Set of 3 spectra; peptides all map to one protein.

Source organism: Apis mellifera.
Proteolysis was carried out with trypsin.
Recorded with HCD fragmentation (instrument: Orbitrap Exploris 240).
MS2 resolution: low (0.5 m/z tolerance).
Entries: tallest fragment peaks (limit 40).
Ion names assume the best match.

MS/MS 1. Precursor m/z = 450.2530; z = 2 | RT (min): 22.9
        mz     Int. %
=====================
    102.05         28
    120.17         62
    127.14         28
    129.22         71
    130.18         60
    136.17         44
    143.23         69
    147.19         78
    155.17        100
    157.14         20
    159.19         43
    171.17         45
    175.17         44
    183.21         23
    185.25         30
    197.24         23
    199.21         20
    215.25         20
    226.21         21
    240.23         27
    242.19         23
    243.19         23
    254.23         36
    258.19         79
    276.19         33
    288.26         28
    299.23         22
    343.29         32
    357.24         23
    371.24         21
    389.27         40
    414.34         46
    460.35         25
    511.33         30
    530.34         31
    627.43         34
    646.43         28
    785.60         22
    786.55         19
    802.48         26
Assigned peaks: 147.19 [y1 +K]; 276.19 [y2 +E]; 389.27 [y3 +L]; 460.35 [y4 +A]; 646.43 [y5 +W]; 802.48 [y7 +GV]; 155.17 [b2 +PG]; 254.23 [b3 +V]; 511.33 [b5 +WA]; 129.22 [y1-H2O]; 371.24 [y3-H2O]; 127.14 [a2]; 226.21 [a3]; 159.19 [immonium W]
Possible peptides:
1. PGVWALEK | firm

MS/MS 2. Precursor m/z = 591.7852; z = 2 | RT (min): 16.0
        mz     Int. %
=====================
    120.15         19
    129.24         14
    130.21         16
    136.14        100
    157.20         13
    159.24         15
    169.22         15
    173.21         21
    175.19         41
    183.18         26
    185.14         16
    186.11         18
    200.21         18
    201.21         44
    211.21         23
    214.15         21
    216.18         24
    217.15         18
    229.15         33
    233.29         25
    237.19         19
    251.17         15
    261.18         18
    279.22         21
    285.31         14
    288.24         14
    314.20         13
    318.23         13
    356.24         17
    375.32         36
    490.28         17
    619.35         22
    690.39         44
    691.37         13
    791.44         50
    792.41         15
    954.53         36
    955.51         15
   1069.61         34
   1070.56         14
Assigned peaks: 175.19 [y1 +R]; 288.24 [y2 +I]; 375.32 [y3 +S]; 490.28 [y4 +D]; 619.35 [y5 +E]; 690.39 [y6 +A]; 791.44 [y7 +T]; 954.53 [y8 +Y]; 1069.61 [y9 +D]; 229.15 [b2 +ID]; 157.20 [y1-H2O]; 211.21 [b2-H2O]; 201.21 [a2]; 136.14 [immonium Y]; 691.37 [y6 isotope]; 792.41 [y7 isotope]; 955.51 [y8 isotope]; 1070.56 [y9 isotope]
Possible peptides:
1. IDYTAEDSIR | firm

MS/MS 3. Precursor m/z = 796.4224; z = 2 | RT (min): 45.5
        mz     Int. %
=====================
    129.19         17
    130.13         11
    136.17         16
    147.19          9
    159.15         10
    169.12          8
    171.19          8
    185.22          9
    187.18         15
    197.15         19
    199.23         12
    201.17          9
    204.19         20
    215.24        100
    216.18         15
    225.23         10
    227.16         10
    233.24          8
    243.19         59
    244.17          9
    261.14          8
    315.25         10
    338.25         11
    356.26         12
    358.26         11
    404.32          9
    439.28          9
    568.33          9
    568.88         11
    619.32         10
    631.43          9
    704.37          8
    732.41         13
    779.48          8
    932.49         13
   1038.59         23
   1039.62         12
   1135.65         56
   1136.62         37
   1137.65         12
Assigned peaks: 147.19 [y1 +K]; 204.19 [y2 +G]; 404.32 [y4 +AE]; 631.43 [y6 +NL]; 1038.59 [y9 +PYF]; 1135.65 [y10 +P]; 568.33 [y10++]; 243.19 [b2 +EI]; 356.26 [b3 +L]; 129.19 [y1-H2O]; 187.18 [y2-NH3]; 315.25 [y3-H2O]; 225.23 [b2-H2O]; 338.25 [b3-H2O]; 439.28 [b4-H2O]; 215.24 [a2]; 136.17 [immonium Y]; 1039.62 [y9 isotope]; 1136.62 [y10 isotope]
Possible peptides:
1. EILTPPYFNLAEGK | firm

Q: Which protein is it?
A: Laminin subunit alpha (LOC412663, A0A7M7MR84).